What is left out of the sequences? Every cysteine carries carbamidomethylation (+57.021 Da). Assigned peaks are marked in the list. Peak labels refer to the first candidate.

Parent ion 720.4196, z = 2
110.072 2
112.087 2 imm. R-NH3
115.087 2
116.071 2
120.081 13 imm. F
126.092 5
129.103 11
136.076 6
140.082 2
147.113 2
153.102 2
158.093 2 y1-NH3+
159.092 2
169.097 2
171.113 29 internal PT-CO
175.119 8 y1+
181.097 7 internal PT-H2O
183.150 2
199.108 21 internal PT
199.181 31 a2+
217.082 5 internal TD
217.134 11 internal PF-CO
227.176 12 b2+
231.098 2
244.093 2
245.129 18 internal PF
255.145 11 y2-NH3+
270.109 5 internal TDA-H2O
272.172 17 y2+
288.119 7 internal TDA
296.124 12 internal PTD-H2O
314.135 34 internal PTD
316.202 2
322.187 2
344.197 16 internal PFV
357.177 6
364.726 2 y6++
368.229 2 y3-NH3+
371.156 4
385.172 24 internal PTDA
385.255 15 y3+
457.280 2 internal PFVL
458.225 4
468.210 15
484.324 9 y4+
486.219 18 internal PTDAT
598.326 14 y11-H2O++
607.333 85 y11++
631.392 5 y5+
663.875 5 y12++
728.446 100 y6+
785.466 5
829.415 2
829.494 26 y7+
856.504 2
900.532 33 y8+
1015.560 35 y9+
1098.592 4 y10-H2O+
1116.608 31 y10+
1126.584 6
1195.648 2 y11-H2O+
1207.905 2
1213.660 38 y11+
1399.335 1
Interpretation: ILPTDATPFVLPR (confidence 0.99)
Chemical formula: C68H110N16O18
Mass error: +4.3 ppm
Cleavages seen: 12 of 12
Organism: Homo sapiens
Order not fixed by the main ion series: none

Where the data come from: The sample was prepared from Homo sapiens. For these spectra the fragmentation method was HCD.